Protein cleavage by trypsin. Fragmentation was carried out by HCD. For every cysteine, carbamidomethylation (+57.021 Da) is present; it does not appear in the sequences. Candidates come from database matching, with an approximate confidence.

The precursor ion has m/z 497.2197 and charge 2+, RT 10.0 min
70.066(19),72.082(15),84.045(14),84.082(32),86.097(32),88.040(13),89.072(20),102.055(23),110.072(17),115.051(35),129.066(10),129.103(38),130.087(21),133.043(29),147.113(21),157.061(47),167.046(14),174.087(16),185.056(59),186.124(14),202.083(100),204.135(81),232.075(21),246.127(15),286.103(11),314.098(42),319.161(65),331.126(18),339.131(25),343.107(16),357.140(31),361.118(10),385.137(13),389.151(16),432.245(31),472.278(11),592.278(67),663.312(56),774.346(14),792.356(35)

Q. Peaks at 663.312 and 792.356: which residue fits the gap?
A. Gap 129.044: glutamate (E), residue mass 129.043.

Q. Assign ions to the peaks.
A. 84.045 = E-H2O immonium, 84.082 = K-NH3 immonium, 86.097 = L/I immonium, 88.040 = D immonium, 102.055 = E immonium, 129.103 = y1-H2O, 130.087 = y1-NH3, 133.043 = C(cam) immonium, 147.113 = y1, 174.087 = a2, 185.056 = b2-NH3, 186.124 = y2-H2O, 202.083 = b2, 204.135 = y2, 232.075 = AC internal, 314.098 = b3-NH3, 319.161 = y3, 331.126 = b3, 343.107 = EAC-H2O internal, 361.118 = EAC internal, 385.137 = b4-NH3, 389.151 = CLD internal, 432.245 = y4, 592.278 = y5, 663.312 = y6, 774.346 = y7-H2O, 792.356 = y7

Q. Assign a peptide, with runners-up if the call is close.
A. SNEACLDGK
Chance of being right: 0.99

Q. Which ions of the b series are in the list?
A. b2 and b3.

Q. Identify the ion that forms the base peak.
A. m/z 202.083, ion b2, the first 2 residues (SN), charge 1+.